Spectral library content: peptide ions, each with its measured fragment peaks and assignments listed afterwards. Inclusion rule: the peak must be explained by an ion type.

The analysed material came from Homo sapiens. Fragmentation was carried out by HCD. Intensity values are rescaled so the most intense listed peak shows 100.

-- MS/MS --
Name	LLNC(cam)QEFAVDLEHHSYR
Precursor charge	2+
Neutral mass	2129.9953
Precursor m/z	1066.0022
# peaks
"1056.481","100" = y8
"699.331","87" = y5
"562.273","87" = y4
"941.454","85" = y7
"425.214","72" = y3
"1373.657","69" = y11
"1226.589","67" = y10
"1155.552","63" = y9
"199.180","47" = a2
"175.119","45" = y1
"828.374","43" = y6
"1502.703","38" = y12
"227.174","37" = b2
"275.081","32" = int. NC(cam)
"532.180","25" = int. NC(cam)QE
"289.094","23" = int. C(cam)Q
"338.184","23" = y2
"341.218","22" = b3
"403.137","21" = int. NC(cam)Q
"1058.502","20" = b9-17
"418.139","18" = int. C(cam)QE
"952.916","17" = y15^2
"681.322","16" = y5-18
"758.353","16" = b6
"110.071","13" = H immonium
"388.165","13" = int. LNC(cam)
"1613.720","13" = y13-17
"501.246","13" = b4
"120.081","12" = F immonium
"258.107","12" = int. QE
"136.076","11" = Y immonium
"101.071","10" = Q immonium
"1485.677","7" = y12-17
"741.324","7" = b6-17
"228.133","7" = int. LN
"895.901","7" = y14^2
Chance of being right: 0.99

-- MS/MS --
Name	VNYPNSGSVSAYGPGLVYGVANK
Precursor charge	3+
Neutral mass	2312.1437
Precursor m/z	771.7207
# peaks
"136.076","100" = Y immonium
"214.118","50" = b2
"651.345","49" = y6
"1017.573","32" = y10
"750.414","29" = y7
"509.290","27" = y10^2
"1074.598","26" = y11
"155.081","26" = int. GP
"332.193","26" = y3
"129.102","26" = y1-18
"488.283","26" = y5
"212.102","23" = int. PN
"261.155","17" = y2
"268.165","17" = int. PGL
"377.181","12" = b3
"127.086","10" = int. GP-28
"147.113","9" = y1
"367.233","9" = int. PGLV
"197.092","8" = b2-17
"320.161","8" = int. VYG
"1237.660","8" = y12
"587.321","8" = int. PGLVYG
"801.359","7" = b8-18
"819.358","6" = b8
"221.092","6" = int. YG
"987.455","6" = b10-18
"542.260","5" = int. PNSGSV
"443.186","5" = int. PNSGS
"537.799","5" = y11^2
"431.263","5" = y4
"299.135","5" = int. PNS
"325.187","5" = int. GPGL
Chance of being right: 0.99